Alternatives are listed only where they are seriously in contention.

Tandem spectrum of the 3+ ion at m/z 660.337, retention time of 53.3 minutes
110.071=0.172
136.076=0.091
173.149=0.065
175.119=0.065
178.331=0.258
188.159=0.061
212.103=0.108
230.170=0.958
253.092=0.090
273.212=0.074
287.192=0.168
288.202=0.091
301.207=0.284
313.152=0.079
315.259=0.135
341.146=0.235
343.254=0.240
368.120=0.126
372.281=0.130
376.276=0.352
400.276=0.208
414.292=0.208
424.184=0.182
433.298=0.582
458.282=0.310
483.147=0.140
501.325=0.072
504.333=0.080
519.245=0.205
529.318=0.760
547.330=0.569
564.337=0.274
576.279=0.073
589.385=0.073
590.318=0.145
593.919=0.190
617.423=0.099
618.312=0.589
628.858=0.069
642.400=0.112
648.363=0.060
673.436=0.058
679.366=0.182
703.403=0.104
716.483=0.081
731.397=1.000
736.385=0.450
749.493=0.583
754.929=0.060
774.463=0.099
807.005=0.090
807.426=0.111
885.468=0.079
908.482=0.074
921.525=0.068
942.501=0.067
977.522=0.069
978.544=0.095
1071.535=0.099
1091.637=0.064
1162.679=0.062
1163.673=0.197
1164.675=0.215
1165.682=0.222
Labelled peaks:
ion	m/z
internal PGG	212.103
whole tag	230.170
internal PGGE	341.146
y1	376.276
y2	433.298
b2	519.245
y3	564.337
y10(2+)	576.279
a3	590.318
b3	618.312
y4	679.366
a4	703.403
b4	731.397
y5	736.385
y6	807.426
b6	885.468
y7	908.482
b7	942.501
b8	1071.535
Peptide candidates:
1. (tmt)-EC(cam)VLPGGETAGDMGK(tmt) - 99%
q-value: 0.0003 | Species: Homo sapiens | Precursor neutral mass: 1977.989 Da | Residues the ladder does not order: E1-C2

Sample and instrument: Origin (species): Homo sapiens. The sample: material: cultured cells. Proteins were proteolysed with trypsin. Instrument = Orbitrap Fusion Lumos; fragmentation = HCD.